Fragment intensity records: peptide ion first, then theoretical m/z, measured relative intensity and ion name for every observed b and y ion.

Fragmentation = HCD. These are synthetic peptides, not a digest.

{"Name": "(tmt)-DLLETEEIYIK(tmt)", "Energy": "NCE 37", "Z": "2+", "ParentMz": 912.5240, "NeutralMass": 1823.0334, "msms": {"345.197": [100, "b1"], "376.276": [94, "y1"], "458.281": [65, "b2"], "489.360": [44, "y2"], "571.365": [50, "b3"], "652.423": [51, "y3"], "700.408": [51, "b4"], "765.507": [18, "y4"], "801.456": [16, "b5"], "894.550": [13, "y5"], "930.498": [24, "b6"], "1023.592": [8, "y6"], "1059.541": [48, "b7"], "1124.640": [13, "y7"], "1172.625": [22, "b8"], "1253.683": [7, "y8"], "1335.688": [9, "b9"], "1366.767": [5, "y9"], "1448.772": [3, "b10"], "1479.851": [2, "y10"]}}

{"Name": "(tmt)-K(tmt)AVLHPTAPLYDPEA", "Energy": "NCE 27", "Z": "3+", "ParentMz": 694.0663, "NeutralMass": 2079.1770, "msms": {"219.098": [4, "y2"], "316.150": [76, "y3"], "379.270": [1, "b3(2+)"], "431.177": [12, "y4"], "435.812": [3, "b4(2+)"], "504.342": [29, "b5(2+)"], "552.868": [2, "b6(2+)"], "587.428": [3, "b1"], "603.392": [15, "b7(2+)"], "638.911": [49, "b8(2+)"], "687.437": [4, "b9(2+)"], "743.979": [27, "b10(2+)"], "757.534": [3, "b3"], "804.377": [2, "y7"], "825.511": [18, "b11(2+)"], "870.618": [6, "b4"], "883.024": [100, "b12(2+)"], "931.551": [2, "b13(2+)"], "996.072": [1, "b14(2+)"], "1007.677": [14, "b5"], "1276.814": [2, "b8"]}}

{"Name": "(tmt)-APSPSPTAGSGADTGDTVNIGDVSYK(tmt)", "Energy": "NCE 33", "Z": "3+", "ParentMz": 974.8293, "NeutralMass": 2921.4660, "msms": {"301.207": [24, "b1"], "376.276": [38, "y1"], "485.292": [35, "b3"], "539.339": [29, "y2"], "626.371": [67, "y3"], "669.377": [48, "b5"], "725.440": [34, "y4"], "840.466": [16, "y5"], "867.477": [22, "b7"], "897.488": [100, "y6"], "938.514": [38, "b8"], "995.536": [12, "b9"], "1010.572": [20, "y7"], "1082.568": [17, "b10"], "1124.615": [34, "y8"], "1139.589": [7, "b11"], "1210.627": [18, "b12"], "1223.683": [4, "y9"], "1324.731": [4, "y10"], "1325.653": [14, "b13"], "1426.701": [4, "b14"], "1496.779": [3, "y12"], "1598.750": [4, "b16"]}}

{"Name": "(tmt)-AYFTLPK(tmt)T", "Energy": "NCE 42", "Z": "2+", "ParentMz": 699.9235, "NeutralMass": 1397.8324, "msms": {"301.207": [56, "b1"], "464.271": [49, "b2"], "468.292": [3, "y6(2+)"], "477.323": [9, "y2"], "574.376": [100, "y3"], "611.339": [48, "b3"], "640.394": [4, "b7(2+)"], "687.460": [14, "y4"], "712.387": [66, "b4"], "788.508": [10, "y5"], "825.471": [23, "b5"], "935.576": [6, "y6"], "1098.640": [4, "y7"]}}

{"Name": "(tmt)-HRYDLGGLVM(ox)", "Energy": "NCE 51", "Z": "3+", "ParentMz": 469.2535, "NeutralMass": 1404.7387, "msms": {"166.053": [100, "y1"], "184.118": [3, "b1(2+)"], "262.169": [11, "b2(2+)"], "265.122": [4, "y2"], "343.700": [3, "b3(2+)"], "367.229": [31, "b1"], "401.214": [92, "b4(2+)"], "457.756": [5, "b5(2+)"], "486.267": [14, "b6(2+)"], "523.330": [7, "b2"], "686.394": [7, "b3"], "801.421": [18, "b4"], "971.526": [7, "b6"], "1028.547": [9, "b7"]}}